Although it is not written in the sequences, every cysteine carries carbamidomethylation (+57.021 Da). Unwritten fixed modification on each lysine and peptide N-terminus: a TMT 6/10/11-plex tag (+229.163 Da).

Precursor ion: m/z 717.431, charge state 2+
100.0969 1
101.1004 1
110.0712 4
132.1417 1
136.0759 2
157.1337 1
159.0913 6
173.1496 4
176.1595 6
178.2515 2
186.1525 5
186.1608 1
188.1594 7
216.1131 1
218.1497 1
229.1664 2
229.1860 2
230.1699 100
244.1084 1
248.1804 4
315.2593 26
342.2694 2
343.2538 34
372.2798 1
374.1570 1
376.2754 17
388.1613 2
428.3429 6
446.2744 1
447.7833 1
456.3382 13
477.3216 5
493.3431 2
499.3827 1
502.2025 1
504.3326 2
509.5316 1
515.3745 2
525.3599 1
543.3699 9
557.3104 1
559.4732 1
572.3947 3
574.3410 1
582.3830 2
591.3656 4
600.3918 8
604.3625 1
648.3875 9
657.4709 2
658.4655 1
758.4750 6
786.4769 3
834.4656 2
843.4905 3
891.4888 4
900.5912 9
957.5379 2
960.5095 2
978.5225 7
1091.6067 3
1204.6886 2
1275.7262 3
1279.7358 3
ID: LISGWGNTK
Probability: 0.99
Molecular formula: C60[13C]8H110N14[15N]2O17; Monoisotopic mass: 1432.8444 Da; Bonds covered: 8 of 8; Precursor neutral mass: 1432.847 Da; Specificity: one end was not made by the enzyme
Annotated peaks:
159.09: Imm-W
216.11: int GW-28
230.17: intact tag
244.11: int GW
315.26: a1
343.25: b1
376.28: y1
388.16: int SGWG
428.34: a2
456.34: b2
477.32: y2
515.37: a3
525.36: b3-18
543.37: b3
572.39: a4
574.34: y3-17
582.38: b4-18
591.37: y3
600.39: b4
648.39: y4
758.48: a5
786.48: b5
834.47: y5
843.49: b6
891.49: y6
957.54: b7
960.51: y7-18
978.52: y7
1091.61: y8

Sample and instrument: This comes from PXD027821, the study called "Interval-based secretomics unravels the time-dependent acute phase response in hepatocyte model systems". Organism of origin: Homo sapiens. Sample details: material: secretome (cell culture supernatant). The protease here was trypsin. For these measurements the instrument was Q Exactive.